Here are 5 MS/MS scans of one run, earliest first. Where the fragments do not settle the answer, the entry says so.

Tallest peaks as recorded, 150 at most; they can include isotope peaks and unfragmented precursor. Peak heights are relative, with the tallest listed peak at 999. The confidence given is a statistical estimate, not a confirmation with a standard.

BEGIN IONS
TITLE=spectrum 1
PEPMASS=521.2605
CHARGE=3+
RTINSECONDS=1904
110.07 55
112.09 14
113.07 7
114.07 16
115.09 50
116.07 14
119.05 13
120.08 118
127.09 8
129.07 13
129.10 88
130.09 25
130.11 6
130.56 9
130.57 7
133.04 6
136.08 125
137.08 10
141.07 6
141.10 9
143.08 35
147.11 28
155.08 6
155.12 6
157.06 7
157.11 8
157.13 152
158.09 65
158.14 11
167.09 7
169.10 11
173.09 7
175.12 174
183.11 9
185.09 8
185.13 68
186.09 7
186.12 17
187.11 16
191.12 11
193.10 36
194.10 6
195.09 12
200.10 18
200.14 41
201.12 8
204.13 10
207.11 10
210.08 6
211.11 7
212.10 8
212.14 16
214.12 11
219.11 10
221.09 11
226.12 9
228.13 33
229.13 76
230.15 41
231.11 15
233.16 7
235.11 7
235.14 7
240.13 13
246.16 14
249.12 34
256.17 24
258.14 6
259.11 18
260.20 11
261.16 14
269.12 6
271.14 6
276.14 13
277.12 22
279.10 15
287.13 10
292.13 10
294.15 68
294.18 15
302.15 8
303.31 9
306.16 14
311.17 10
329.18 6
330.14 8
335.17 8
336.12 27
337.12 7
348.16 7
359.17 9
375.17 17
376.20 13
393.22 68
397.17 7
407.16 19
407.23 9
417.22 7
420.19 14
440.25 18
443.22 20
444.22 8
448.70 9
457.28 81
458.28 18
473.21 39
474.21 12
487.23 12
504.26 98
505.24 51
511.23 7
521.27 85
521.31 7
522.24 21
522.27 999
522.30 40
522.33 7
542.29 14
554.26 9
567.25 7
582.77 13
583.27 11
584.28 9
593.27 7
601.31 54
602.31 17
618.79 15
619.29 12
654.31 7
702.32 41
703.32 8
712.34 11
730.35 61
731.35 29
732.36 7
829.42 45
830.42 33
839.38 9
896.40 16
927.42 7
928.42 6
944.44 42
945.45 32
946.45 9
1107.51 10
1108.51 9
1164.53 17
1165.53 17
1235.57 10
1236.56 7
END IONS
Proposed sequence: ALAAAGYDVEKN(-nh3)NSR
Reliability: 45%
Lower-ranked matches: ALAAAGYDVEKNN(-nh3)SR (25%)
These differ only in where the modification sits.
Fragment matches, taking the likeliest candidate: 112.09 (Imm-R-NH3); 136.08 (Imm-Y); 137.08 (Imm-Y isotope); 157.11 (y1-H2O); 157.13 (a2); 158.09 (y1-NH3); 158.14 (a2 isotope); 175.12 (y1); 185.13 (b2); 200.10 (internal AAG); 214.12 (internal AAA); 256.17 (b3); 271.14 (internal AAAG); 292.13 (internal AGY); 336.12 (internal GYD); 337.12 (internal GYD isotope); 359.17 (y3-NH3); 376.20 (y3); 407.16 (internal AGYD); 473.21 (y4); 474.21 (y4 isotope); 554.26 (y9++); 582.77 (y10++); 583.27 (y10++ isotope); 584.28 (y5-NH3); 601.31 (y5); 602.31 (y5 isotope); 712.34 (y6-H2O); 730.35 (y6); 731.35 (y6 isotope); 732.36 (y6 2nd isotope); 829.42 (y7); 830.42 (y7 isotope); 927.42 (y8-NH3); 928.42 (y8-NH3 isotope); 944.44 (y8); 945.45 (y8 isotope); 946.45 (y8 2nd isotope); 1107.51 (y9); 1108.51 (y9 isotope); 1164.53 (y10); 1165.53 (y10 isotope); 1235.57 (y11); 1236.56 (y11 isotope)

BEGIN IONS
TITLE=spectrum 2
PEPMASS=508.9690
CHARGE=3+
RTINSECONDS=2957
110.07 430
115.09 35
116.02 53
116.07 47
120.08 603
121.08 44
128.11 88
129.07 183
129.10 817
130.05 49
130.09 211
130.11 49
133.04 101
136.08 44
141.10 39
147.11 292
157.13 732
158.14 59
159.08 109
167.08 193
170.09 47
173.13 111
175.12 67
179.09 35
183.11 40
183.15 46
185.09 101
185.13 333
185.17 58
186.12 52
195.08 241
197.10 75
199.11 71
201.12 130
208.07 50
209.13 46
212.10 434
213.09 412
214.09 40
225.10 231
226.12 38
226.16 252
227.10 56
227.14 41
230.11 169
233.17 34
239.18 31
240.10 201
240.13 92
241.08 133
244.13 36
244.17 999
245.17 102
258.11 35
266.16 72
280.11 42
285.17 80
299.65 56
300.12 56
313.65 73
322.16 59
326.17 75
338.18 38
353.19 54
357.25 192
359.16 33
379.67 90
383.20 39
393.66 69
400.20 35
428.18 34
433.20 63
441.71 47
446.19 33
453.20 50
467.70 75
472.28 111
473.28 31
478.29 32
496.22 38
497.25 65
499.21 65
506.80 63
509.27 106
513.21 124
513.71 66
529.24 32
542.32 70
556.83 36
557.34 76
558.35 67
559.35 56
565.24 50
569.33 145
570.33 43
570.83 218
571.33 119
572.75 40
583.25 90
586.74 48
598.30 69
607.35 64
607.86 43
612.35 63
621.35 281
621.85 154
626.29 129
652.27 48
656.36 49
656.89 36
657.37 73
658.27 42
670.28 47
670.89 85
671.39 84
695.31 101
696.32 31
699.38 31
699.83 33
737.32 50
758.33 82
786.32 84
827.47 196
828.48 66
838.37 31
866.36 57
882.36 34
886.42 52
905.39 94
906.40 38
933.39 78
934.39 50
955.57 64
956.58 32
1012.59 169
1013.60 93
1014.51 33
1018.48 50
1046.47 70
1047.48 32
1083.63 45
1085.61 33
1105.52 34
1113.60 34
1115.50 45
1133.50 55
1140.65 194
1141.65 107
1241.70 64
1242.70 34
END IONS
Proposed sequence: ALVTGAGKGIGRDT(-h2o)VK
Reliability: 55%
Lower-ranked matches: ALVTGAGKGIGRD(-h2o)TVK (35%)
These differ only in where the modification sits.
Fragment matches, taking the likeliest candidate: 129.10 (y1-H2O); 130.09 (y1-NH3); 130.11 (y1-H2O isotope); 147.11 (y1); 157.13 (a2); 158.14 (a2 isotope); 185.13 (b2); 212.10 (internal TGA-H2O); 230.11 (internal TGA); 478.29 (y9++); 506.80 (y10++); 542.32 (y11++); 570.83 (y12++); 571.33 (y12++ isotope); 612.35 (y13-H2O++); 621.35 (y13++); 621.85 (y13++ isotope); 657.37 (y6); 670.89 (y14++); 671.39 (y14++ isotope); 827.47 (y8); 828.48 (y8 isotope); 955.57 (y9); 956.58 (y9 isotope); 1012.59 (y10); 1013.60 (y10 isotope); 1083.63 (y11); 1140.65 (y12); 1141.65 (y12 isotope); 1241.70 (y13); 1242.70 (y13 isotope)

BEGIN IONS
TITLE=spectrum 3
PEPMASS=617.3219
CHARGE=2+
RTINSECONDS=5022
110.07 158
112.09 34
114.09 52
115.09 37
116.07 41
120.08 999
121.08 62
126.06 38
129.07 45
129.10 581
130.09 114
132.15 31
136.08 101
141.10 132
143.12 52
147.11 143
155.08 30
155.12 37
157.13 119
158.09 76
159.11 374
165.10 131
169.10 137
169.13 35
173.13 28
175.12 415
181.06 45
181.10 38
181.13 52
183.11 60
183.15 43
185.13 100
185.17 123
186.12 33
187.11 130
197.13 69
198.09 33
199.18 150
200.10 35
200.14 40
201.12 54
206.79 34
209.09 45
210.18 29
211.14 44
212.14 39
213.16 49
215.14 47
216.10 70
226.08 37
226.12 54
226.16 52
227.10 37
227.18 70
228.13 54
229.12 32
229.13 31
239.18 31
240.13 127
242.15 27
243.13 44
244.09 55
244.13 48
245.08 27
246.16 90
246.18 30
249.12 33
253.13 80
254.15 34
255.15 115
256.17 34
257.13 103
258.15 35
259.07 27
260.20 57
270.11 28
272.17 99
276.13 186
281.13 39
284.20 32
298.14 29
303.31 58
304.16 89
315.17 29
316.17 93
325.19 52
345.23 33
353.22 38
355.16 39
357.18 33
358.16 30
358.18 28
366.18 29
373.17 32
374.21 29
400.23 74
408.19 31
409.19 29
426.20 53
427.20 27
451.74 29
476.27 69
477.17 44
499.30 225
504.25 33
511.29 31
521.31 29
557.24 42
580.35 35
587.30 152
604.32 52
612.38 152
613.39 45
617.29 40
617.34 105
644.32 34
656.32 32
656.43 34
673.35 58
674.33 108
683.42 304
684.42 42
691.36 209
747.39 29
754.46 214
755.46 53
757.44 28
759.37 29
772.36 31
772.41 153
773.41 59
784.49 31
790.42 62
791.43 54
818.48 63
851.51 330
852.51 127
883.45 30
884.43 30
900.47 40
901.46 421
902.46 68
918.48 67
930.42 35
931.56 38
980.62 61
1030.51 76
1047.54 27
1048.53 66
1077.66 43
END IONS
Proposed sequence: no peptide assigned

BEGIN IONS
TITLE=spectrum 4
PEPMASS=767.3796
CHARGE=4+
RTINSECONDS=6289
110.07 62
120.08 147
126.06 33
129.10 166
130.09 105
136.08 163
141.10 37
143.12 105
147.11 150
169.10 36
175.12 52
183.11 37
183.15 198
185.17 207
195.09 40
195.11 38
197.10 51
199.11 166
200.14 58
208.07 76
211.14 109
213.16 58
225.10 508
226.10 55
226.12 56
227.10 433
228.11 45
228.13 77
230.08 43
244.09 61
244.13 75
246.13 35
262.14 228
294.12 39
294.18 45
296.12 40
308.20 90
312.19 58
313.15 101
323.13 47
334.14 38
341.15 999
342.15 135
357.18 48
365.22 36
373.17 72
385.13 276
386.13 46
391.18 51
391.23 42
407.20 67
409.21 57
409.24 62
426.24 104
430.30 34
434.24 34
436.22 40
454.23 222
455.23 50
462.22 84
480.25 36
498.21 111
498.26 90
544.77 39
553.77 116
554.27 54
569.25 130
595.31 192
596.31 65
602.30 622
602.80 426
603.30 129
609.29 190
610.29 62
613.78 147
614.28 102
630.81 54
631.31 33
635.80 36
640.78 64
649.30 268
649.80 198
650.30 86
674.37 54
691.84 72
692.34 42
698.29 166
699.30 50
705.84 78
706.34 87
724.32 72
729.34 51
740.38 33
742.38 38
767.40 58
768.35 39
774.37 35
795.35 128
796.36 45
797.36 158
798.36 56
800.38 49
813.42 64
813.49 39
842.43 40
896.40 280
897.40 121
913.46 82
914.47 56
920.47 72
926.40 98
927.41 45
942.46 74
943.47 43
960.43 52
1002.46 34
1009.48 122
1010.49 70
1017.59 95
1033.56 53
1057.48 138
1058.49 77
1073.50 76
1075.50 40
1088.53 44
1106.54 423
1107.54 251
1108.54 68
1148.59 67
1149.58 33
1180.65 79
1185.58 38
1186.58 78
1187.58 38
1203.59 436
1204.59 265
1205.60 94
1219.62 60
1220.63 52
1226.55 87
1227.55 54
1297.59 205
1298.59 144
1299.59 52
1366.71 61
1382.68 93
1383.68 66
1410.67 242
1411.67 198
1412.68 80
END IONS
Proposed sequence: SHC(cam)IAEVEK(cam)DAIPENLPPLTADFAEDK
Reliability: 70%
Fragment matches: 110.07 (Imm-H); 120.08 (Imm-F); 129.10 (y1-H2O); 130.09 (y1-NH3); 147.11 (y1); 183.15 (internal IP-CO); 195.11 (internal PP); 197.10 (a2); 199.11 (internal PE-CO); 200.14 (internal NL-CO); 211.14 (internal IP); 225.10 (b2); 226.10 (b2 isotope); 227.10 (internal PE); 228.11 (internal PE isotope); 228.13 (internal NL); 244.09 (internal EN); 244.13 (y2-H2O); 262.14 (y2); 294.18 (internal PLT-H2O); 308.20 (internal LPP); 312.19 (internal PLT); 323.13 (internal PEN-H2O); 334.14 (internal ADF); 341.15 (internal PEN); 342.15 (internal PEN isotope); 357.18 (internal ENL); 373.17 (y3-H2O); 385.13 (b3); 386.13 (b3 isotope); 391.18 (y3); 409.24 (internal PPLT); 454.23 (internal IPEN); 455.23 (internal IPEN isotope); 462.22 (y4); 498.21 (b4); 498.26 (internal PLTAD); 544.77 (y10-H2O++); 553.77 (y10++); 554.27 (y10++ isotope); 569.25 (b5); 595.31 (internal PPLTAD); 596.31 (internal PPLTAD isotope); 602.30 (y11++); 602.80 (y11++ isotope); 603.30 (y11++ 2nd isotope); 609.29 (y5); 610.29 (y5 isotope); 613.78 (b10++); 614.28 (b10++ isotope); 640.78 (b11-NH3++); 649.30 (b11++); 649.80 (b11++ isotope); 650.30 (b11++ 2nd isotope); 698.29 (b6); 699.30 (b6 isotope); 705.84 (b12++); 706.34 (b12++ isotope); 724.32 (y6); 795.35 (y7); 796.36 (y7 isotope); 797.36 (b7); 798.36 (b7 isotope); 896.40 (y8); 897.40 (y8 isotope); 926.40 (b8); 927.41 (b8 isotope); 1009.48 (y9); 1010.49 (y9 isotope); 1088.53 (y10-H2O); 1106.54 (y10); 1107.54 (y10 isotope); 1108.54 (y10 2nd isotope); 1185.58 (y11-H2O); 1203.59 (y11); 1204.59 (y11 isotope); 1205.60 (y11 2nd isotope); 1226.55 (b10); 1227.55 (b10 isotope); 1297.59 (b11); 1298.59 (b11 isotope); 1299.59 (b11 2nd isotope); 1382.68 (a12); 1383.68 (a12 isotope); 1410.67 (b12); 1411.67 (b12 isotope); 1412.68 (b12 2nd isotope)

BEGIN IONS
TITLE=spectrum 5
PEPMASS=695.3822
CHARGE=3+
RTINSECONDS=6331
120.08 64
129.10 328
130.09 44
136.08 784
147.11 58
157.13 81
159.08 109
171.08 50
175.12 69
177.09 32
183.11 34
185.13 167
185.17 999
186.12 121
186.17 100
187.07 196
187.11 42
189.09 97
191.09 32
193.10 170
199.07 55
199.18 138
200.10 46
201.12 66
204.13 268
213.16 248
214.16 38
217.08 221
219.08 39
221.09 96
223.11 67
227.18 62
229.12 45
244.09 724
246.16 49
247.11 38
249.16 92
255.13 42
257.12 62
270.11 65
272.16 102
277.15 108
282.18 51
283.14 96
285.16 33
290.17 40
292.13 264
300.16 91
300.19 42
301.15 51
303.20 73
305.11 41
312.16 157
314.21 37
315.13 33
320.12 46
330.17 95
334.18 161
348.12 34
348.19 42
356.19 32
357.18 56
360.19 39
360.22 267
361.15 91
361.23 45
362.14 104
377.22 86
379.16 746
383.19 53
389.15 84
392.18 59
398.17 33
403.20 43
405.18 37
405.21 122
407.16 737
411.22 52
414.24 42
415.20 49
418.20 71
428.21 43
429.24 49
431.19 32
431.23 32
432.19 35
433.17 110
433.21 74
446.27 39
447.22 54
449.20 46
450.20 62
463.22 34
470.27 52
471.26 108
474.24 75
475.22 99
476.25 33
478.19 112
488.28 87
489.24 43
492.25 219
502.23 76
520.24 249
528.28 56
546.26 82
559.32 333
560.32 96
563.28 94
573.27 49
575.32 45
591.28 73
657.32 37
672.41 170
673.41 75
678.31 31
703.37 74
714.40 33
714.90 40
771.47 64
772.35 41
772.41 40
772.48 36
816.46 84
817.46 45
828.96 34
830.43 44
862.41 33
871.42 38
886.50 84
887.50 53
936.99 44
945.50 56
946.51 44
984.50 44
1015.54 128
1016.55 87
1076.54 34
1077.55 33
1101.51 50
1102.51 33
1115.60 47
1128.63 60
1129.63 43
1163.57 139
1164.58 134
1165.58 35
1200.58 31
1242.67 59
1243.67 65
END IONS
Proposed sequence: VISELN(deam)GKNIEDVIAQGVGK
Reliability: 90%
Lower-ranked matches: VISELNGKN(deam)IEDVIAQGVGK (5%)
These differ only in where the modification sits.
Mods: deamidation on N6
Elemental formula: C90H154N24O32
Stretches of unproven order: V1-I2, L5-N6, G7-K8
Fragment matches, taking the likeliest candidate: 129.10 (y1-H2O); 130.09 (y1-NH3); 147.11 (y1); 185.17 (a2); 186.12 (y2-H2O); 186.17 (a2 isotope); 187.11 (y2-NH3); 204.13 (y2); 213.16 (b2); 214.16 (b2 isotope); 257.12 (internal AQG); 282.18 (b3-H2O); 285.16 (internal QGV); 300.19 (b3); 301.15 (internal N(deam)GK); 303.20 (y3); 312.16 (internal ISE-H2O); 330.17 (internal ISE); 356.19 (internal AQGV); 357.18 (internal NIE); 360.22 (y4); 361.23 (y4 isotope); 411.22 (b4-H2O); 414.24 (internal LN(deam)GK); 415.20 (internal N(deam)GKN); 429.24 (b4); 471.26 (y5-NH3); 488.28 (y5); 559.32 (y6); 560.32 (y6 isotope); 672.41 (y7); 673.41 (y7 isotope); 714.40 (y14++); 714.90 (y14++ isotope); 771.47 (y8); 772.48 (y8 isotope); 886.50 (y9); 887.50 (y9 isotope); 1015.54 (y10); 1016.55 (y10 isotope); 1128.63 (y11); 1129.63 (y11 isotope); 1242.67 (y12); 1243.67 (y12 isotope)

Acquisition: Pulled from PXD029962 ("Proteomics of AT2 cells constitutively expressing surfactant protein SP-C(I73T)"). The sample under study is from Mus musculus. Sample conditions: strain: C57BL/6J; material: isolated lung alveolar type 2 cells; genotype: wild type (WT/CreERT). The peptides come from proteins digested with trypsin. Run on Q Exactive HF, fragmented with HCD.